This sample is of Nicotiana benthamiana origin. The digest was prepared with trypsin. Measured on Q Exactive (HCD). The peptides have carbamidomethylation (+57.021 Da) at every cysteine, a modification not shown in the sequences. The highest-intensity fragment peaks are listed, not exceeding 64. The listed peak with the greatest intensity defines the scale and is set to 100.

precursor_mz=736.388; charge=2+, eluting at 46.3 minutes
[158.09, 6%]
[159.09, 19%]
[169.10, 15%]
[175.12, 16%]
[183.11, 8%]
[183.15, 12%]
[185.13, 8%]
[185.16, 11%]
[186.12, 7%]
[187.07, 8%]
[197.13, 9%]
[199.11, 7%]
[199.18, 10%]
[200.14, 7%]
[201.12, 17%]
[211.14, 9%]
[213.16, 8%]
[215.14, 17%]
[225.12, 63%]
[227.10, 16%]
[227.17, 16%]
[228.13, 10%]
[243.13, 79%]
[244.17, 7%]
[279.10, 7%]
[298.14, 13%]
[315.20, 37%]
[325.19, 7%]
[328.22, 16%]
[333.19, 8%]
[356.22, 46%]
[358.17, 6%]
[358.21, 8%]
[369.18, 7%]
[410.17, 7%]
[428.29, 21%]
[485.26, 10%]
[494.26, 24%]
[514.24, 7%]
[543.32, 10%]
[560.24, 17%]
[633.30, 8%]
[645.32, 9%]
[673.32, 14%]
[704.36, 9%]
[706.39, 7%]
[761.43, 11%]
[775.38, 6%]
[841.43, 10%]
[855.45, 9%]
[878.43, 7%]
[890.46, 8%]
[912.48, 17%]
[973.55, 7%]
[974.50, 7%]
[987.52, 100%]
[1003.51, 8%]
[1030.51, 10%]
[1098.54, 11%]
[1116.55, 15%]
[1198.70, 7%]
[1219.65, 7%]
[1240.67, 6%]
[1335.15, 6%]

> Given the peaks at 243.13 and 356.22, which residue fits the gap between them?
The residue matching the gap of 113.09 is leucine or isoleucine (L/I), residue mass 113.08.

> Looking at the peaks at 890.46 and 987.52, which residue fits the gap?
The observed gap, 97.06, agrees with the residue mass of proline (P), 97.05.

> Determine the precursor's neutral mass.
1470.761 Da, i.e. (m/z − 1.00728) × 2.

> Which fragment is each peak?
169.10 -> int PA; 183.15 -> int LP-CO; 199.11 -> int EP-CO; 199.18 -> int LL-CO; 200.14 -> y2-H2O; 201.12 -> y2-NH3; 211.14 -> int LP; 215.14 -> a2; 225.12 -> b2-H2O; 227.10 -> int EP; 227.17 -> int LL; 243.13 -> b2; 298.14 -> int PEA; 315.20 -> y3; 328.22 -> a3; 356.22 -> b3; 428.29 -> y4; 485.26 -> b4; 494.26 -> y9++; 543.32 -> y5; 560.24 -> int PEAFD; 673.32 -> int PEAFDL; 761.43 -> y7; 890.46 -> y8; 987.52 -> y9; 1098.54 -> y10-H2O; 1116.55 -> y10

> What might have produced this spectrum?
[+42.0106]-SLLEPEAFDLPAK (0.99)

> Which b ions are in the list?
b2, b3 and b4.

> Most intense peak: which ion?
That peak, m/z 987.52, is y9: the last 9 residues (PEAFDLPAK), charge 1+.

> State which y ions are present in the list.
y3, y4, y5, y7, y8, y9 and y10.

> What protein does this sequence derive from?
Calcium-transporting ATPase (LOC104246771, A0A1U7YCU2, Nicotiana sylvestris), residues 2 to 14; number of other genes with the same peptide: 2.